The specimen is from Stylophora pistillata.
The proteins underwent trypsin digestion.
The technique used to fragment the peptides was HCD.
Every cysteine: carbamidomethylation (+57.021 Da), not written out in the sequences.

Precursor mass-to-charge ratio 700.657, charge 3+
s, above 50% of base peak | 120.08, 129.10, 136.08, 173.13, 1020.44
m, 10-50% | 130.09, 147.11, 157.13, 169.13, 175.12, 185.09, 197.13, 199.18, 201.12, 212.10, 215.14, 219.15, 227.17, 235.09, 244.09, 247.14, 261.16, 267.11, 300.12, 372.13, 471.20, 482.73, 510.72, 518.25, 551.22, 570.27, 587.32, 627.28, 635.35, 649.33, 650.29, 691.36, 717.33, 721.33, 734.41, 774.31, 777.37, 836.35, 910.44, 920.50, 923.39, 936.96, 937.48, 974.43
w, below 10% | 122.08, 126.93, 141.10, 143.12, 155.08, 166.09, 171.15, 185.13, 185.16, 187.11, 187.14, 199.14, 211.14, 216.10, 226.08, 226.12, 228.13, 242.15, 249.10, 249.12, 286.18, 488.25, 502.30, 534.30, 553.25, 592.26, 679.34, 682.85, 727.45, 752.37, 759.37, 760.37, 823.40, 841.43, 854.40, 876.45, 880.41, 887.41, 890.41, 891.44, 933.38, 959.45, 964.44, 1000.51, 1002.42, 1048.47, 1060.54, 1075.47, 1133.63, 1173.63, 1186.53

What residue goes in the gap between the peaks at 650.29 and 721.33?
The gap equals 71.04 and corresponds to alanine (A), which has a residue mass of 71.04.

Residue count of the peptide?
It has 18 residues.

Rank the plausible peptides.
SIPNCVVFYPSDAVSCER (confidence 0.99)

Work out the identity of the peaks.
imm(F) (120.08) | imm(Y) (136.08) | a2 (173.13) | y1 (175.12) | b2 (201.12) | y4-H2O++ (267.11) | PSD internal (300.12) | PNC internal (372.13) | PNCV internal (471.20) | y9++ (510.72) | y4 (551.22) | PNCVV internal (570.27) | y10++ (592.26) | y5 (650.29) | PNCVVF internal (717.33) | y6 (721.33) | b7-H2O (752.37) | y7 (836.35) | y8 (923.39) | y9-H2O (1002.42) | y9 (1020.44)

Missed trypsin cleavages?
No missed sites.